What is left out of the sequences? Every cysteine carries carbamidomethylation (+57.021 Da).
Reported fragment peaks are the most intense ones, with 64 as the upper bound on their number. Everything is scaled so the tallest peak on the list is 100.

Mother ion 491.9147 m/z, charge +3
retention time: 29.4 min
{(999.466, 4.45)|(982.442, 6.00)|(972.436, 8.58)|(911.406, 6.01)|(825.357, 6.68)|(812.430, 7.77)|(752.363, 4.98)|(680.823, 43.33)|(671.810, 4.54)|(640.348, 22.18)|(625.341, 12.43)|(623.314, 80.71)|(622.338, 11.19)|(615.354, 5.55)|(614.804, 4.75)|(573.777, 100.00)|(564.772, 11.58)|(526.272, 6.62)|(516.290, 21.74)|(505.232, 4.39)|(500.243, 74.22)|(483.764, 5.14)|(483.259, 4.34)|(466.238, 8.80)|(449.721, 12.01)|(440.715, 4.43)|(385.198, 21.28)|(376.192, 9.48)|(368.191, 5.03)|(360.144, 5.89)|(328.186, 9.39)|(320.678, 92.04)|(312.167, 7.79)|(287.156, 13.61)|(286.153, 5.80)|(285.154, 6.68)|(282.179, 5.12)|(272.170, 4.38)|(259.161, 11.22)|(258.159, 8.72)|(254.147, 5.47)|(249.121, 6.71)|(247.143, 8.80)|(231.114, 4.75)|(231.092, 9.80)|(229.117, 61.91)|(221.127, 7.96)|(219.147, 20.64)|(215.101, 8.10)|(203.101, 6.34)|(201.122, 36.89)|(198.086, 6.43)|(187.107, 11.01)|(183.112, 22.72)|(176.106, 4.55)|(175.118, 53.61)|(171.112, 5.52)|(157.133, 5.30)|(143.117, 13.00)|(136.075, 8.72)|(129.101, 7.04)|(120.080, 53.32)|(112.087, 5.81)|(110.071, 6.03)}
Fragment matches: 112.087: imm. R-NH3 | 120.080: imm. F | 175.118: y1 | 187.107: internal DV-CO | 201.122: a2 | 215.101: internal DV | 219.147: internal VF-CO | 221.127: internal FT-CO | 229.117: b2 | 247.143: internal VF | 249.121: internal FT | 312.167: y5-NH3²⁺ | 320.678: y5²⁺ | 328.186: b3 | 376.192: y6-H2O²⁺ | 385.198: y6²⁺ | 440.715: y7-H2O²⁺ | 449.721: y7²⁺ | 466.238: internal PPRD | 500.243: y8²⁺ | 526.272: y4-NH3 | 564.772: y9-H2O²⁺ | 573.777: y9²⁺ | 614.804: y10-NH3²⁺ | 622.338: y5-H2O | 623.314: y10²⁺ | 640.348: y5 | 680.823: y11²⁺ | 752.363: y6-NH3
Possible identities:
1) LDVFTEEPPRDR (99%)
Elemental formula: C64H100N18O22; Mass error: -2.5 ppm; Share of listed intensity explained: 75%; Bonds covered: 8 of 11; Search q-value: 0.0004; Taxon: Homo sapiens; Measured neutral mass: 1472.722 Da; Specificity: one end was not made by the enzyme; Order taken from the database: P8-D11

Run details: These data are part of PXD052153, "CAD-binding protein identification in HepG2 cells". Sample origin: Homo sapiens. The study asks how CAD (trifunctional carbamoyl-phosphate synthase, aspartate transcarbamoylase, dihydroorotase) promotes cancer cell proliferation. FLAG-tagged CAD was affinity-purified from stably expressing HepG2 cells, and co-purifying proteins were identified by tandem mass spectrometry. Experimental condition: strain: HepG2; material: cell lysate; genotype: stable expression of FLAG-tagged CAD; treatment: pull-down with bait FLAG-CAD; extract: anti-FLAG M2 affinity purification, on-bead tryptic digest. Proteins were cut into peptides with trypsin. Acquisition: HCD on Q Exactive.